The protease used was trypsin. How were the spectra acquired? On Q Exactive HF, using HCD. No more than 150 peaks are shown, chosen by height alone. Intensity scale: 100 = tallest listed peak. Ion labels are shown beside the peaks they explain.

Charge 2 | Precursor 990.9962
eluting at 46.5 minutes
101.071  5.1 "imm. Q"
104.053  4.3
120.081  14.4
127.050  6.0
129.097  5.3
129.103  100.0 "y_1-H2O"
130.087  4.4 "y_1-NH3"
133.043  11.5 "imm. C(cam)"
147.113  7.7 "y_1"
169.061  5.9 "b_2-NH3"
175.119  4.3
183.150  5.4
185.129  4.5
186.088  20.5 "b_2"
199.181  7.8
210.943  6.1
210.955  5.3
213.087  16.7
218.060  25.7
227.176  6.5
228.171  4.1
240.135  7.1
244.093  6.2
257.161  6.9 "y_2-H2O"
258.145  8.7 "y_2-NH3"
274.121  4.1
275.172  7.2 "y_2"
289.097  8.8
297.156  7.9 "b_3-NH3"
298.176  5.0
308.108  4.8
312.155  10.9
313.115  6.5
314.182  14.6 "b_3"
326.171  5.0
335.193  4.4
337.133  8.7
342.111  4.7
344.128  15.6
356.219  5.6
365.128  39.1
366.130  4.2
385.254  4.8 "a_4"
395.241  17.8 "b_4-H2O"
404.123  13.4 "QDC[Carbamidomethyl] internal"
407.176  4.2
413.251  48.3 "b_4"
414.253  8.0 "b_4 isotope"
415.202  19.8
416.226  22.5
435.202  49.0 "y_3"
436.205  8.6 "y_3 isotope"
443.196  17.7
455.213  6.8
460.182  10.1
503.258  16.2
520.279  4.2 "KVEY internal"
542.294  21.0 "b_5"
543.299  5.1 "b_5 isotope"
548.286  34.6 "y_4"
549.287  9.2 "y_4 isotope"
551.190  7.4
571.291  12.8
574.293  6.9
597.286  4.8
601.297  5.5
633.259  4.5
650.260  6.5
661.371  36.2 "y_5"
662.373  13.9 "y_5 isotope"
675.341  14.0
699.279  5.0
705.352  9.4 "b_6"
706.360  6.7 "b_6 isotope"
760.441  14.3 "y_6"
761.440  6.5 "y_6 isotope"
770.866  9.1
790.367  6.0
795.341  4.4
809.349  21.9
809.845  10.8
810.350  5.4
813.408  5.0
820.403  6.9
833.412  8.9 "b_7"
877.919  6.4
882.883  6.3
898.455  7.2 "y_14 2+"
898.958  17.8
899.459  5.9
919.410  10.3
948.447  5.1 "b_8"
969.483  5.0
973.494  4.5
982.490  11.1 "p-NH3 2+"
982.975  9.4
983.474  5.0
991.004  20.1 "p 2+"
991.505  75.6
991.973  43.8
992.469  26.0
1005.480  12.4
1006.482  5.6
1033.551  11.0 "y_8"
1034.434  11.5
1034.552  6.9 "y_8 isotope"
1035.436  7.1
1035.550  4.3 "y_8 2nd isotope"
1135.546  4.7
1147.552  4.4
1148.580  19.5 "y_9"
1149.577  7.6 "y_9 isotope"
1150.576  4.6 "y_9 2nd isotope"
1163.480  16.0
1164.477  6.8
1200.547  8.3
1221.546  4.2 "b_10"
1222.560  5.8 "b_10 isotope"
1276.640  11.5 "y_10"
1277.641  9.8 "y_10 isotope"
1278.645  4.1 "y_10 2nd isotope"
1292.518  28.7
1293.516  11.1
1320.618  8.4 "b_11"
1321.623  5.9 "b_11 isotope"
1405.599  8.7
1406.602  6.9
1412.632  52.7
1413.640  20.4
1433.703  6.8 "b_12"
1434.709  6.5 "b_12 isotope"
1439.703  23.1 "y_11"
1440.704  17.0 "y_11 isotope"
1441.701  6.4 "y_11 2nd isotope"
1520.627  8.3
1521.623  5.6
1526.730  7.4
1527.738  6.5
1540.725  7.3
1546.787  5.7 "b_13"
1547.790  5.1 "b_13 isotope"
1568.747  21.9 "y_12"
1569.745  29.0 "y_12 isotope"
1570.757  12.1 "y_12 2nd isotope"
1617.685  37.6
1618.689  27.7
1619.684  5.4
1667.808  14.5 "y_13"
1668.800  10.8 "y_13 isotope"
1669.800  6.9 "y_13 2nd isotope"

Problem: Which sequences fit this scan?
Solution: GQKVEYQDC[Carbamidomethyl]LVLLC[Carbamidomethyl]QK (99%)

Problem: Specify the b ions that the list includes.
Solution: b2, b3, b4, b5, b6, b7, b8, b10, b11, b12 and b13.

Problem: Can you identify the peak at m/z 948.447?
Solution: m/z 948.447 represents b_8, namely the first 8 residues (GQKVEYQD), charge 1+.

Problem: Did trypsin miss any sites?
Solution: The enzyme failed to cut after K3, giving a count of 1.

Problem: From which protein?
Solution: 60 kDa heat shock protein, mitochondrial-like (LOC116296731, A0A6P8HZE9, Actinia tenebrosa), residues 243 to 258.